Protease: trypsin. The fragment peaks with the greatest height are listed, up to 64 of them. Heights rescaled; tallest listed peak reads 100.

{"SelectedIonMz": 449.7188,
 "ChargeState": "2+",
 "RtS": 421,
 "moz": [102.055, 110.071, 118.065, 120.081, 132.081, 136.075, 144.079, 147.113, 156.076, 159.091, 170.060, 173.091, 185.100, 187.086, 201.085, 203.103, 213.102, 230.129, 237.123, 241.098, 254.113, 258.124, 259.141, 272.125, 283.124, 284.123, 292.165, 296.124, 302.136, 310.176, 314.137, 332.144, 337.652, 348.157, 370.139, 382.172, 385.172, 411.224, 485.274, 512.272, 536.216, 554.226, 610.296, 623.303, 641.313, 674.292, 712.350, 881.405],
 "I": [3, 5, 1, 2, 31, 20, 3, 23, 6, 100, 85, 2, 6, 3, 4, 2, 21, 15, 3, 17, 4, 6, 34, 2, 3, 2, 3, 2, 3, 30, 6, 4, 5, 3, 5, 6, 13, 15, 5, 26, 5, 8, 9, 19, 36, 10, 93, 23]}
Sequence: WAETTYK
Chance of being right: 99%
PTMs: none | Bonds covered: 6 of 6 | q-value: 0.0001 | Measured neutral mass: 897.423 Da | Order not fixed by the main ion series: none
Peak identities: y1 at 147.11, y2 at 310.18, y3 at 411.22, y4 at 512.27, y5 at 641.31, y6 at 712.35, b2 at 258.12, y2-H2O at 292.17, y5-H2O at 623.30, a2 at 230.13, int(TT) at 203.10, int(AET-H2O) at 284.12, int(AET) at 302.14, int(ETT-H2O) at 314.14, int(ETT) at 332.14, imm E at 102.06, imm Y at 136.08, imm W at 159.09